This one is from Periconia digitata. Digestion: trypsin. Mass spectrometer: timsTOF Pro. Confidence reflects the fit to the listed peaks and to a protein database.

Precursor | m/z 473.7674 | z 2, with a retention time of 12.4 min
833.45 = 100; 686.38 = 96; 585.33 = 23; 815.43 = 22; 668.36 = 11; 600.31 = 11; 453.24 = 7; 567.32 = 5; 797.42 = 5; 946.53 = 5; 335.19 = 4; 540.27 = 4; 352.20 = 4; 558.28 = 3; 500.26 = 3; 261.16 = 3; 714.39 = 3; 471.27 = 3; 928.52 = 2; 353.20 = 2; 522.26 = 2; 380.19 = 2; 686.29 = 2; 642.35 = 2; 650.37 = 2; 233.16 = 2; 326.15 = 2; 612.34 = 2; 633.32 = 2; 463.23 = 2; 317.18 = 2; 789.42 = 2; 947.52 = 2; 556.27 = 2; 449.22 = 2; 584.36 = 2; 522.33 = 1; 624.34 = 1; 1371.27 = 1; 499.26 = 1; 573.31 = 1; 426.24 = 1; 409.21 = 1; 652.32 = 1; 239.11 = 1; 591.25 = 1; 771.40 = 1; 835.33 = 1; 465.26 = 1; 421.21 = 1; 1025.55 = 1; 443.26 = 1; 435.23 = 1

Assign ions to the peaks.
- 335.19: y3+
- 585.33: y5+
- 686.38: y6+
- 833.45: y7+
- 261.16: b2+
- 612.34: b5+
- 567.32: y5-H2O+
- 668.36: y6-H2O+
- 815.43: y7-H2O+
- 239.11: HT internal
- 352.20: TLH internal
- 453.24: TLHT internal
- 499.26: FTLH internal

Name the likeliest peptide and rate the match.
IFTLHTSK
Estimated confidence: 0.95